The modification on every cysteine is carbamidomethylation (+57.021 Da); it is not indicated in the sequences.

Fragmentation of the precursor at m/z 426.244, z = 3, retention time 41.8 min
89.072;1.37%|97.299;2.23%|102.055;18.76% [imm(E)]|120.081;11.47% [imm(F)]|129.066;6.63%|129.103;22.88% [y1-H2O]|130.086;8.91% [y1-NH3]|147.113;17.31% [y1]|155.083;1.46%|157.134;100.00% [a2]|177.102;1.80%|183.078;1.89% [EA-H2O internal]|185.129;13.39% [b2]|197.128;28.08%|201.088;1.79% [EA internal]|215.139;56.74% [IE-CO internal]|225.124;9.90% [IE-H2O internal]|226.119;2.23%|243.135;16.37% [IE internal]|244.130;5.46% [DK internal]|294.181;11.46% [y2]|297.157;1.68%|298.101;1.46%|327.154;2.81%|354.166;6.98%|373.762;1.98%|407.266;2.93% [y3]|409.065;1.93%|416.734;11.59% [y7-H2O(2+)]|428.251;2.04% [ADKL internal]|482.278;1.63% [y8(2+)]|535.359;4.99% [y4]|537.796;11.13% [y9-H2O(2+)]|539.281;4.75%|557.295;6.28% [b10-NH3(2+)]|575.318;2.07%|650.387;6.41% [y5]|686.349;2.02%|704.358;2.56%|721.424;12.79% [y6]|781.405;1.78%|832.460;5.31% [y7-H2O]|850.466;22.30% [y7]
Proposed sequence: AIEIEADKLFK
Confidence: 0.99
Alternatives: none close
Mods: none
Chemical formula: C59H97N13O18
Calculated mass: 1275.7075 Da
Bonds covered: 9 of 10
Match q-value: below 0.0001
Protein match: Conserved hypothetical cytosolic protein (CCNA_01139, A0A0H3C6K4)
Protein positions: 312-322
Residues whose order the peaks leave open: A1-I2

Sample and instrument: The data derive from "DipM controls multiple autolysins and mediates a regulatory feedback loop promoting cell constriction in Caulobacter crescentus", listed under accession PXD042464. The sample material stems from Caulobacter vibrioides. Sample details: strain: NA1000 derivative; material: cells; extract: anti-FLAG co-immunoprecipitation after formaldehyde crosslinking. The peptides come from proteins digested with trypsin. Measured on Q Exactive Plus (HCD).